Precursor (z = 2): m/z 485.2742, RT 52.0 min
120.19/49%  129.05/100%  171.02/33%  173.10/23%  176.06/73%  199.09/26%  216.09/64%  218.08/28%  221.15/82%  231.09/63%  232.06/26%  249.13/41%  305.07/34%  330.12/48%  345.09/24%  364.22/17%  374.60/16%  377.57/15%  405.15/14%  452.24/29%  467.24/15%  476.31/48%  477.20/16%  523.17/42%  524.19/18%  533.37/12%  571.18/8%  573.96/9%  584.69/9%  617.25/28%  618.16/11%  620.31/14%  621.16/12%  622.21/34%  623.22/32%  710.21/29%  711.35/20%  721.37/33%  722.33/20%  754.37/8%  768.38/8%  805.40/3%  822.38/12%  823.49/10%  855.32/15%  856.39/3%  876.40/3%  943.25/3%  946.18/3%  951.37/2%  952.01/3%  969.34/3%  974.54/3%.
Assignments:
ion	m/z
y2	218.08
y3	305.07
y4	452.24
y5	523.17
y6	622.21
y7	721.37
y8	822.38
b2	249.13
y8-NH3	805.40
b2-H2O	231.09
b3-H2O	330.12
a2	221.15
prec-H2O++	476.31
y5 isotope	524.19
y7 isotope	722.33
Peptide: FTVVAFSKA, 0.99
Modified residues: none; Molecular formula: C47H72N10O12; Precursor mass error: +0.8 ppm; Intensity explained: 41%; Backbone bonds with an ion: 7 of 8; Observed mass: 968.534 Da; Order not shown by the fragments: K8-A9

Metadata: Sample species: Xenopus laevis. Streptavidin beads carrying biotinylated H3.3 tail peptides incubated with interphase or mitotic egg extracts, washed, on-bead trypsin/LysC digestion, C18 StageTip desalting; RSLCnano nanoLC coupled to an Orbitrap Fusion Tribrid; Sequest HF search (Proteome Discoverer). Recorded for this sample: material: egg extract; extract: biotinylated H3.3 N-terminal tail peptide pull-down, streptavidin beads. Digestion: trypsin. Spectra were acquired by HCD fragmentation. Expect fragment mass errors of up to 0.5 m/z.